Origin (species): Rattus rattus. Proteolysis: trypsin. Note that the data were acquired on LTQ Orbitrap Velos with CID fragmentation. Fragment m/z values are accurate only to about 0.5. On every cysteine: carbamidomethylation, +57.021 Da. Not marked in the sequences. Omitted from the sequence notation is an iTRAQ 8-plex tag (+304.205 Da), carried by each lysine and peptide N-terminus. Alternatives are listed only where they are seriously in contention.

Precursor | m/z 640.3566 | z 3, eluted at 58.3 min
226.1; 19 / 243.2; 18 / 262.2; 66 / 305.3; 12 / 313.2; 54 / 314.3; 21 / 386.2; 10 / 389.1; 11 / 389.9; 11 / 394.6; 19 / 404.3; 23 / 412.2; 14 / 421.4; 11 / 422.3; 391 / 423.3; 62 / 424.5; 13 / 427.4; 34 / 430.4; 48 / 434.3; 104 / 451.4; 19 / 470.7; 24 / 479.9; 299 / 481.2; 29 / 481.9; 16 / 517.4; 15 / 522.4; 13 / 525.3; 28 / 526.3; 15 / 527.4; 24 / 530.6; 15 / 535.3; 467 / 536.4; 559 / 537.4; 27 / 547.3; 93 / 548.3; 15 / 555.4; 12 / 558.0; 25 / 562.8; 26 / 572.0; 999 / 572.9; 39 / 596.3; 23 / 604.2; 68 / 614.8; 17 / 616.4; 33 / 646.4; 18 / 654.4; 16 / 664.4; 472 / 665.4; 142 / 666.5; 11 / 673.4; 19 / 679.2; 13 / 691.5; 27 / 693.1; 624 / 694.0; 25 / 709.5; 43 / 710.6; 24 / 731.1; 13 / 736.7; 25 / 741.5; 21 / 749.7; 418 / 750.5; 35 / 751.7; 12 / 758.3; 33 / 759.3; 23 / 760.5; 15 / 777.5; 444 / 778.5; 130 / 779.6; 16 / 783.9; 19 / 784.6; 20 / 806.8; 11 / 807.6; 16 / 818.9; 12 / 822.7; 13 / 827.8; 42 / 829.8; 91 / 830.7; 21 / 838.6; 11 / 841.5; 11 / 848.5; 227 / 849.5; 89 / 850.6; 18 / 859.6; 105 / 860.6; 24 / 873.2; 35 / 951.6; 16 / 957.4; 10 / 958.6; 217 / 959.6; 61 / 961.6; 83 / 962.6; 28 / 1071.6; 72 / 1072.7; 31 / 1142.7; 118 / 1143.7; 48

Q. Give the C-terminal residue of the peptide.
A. R, arginine.

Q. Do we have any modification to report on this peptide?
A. Nope.

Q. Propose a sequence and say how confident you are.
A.
1. ELSGPAVLAIELCSR (secure, 99%)

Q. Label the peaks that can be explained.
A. 572.0 (b9^2), 693.1 (b11^2), 536.4 (b8^2), 664.4 (y5), 535.3 (y4), 777.5 (y6), 749.7 (b12^2), 422.3 (y3), 479.9 (b7^2), 848.5 (y7), 958.6 (b7), 665.4 (y5 iso1), 778.5 (y6 iso1), 1142.7 (b9), 859.6 (b6), 434.3 (b1), 547.3 (b2), 829.8 (b13^2), 849.5 (y7 iso1), 961.6 (y8), 1071.6 (b8), 262.2 (y2), 423.3 (y3 iso1), 959.6 (b7 iso1), 1143.7 (b9 iso1), 873.2 (b14^2), 616.4 (b3-18), 1072.7 (b8 iso1), 962.6 (y8 iso1), 691.5 (b4), 527.4 (b8-18^2), 860.6 (b6 iso1), 404.3 (y3-18), 548.3 (b2 iso1)

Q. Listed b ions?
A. b1, b2, b4, b6, b7, b8, b9, b11, b12, b13 and b14.

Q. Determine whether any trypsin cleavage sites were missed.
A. Count: 0.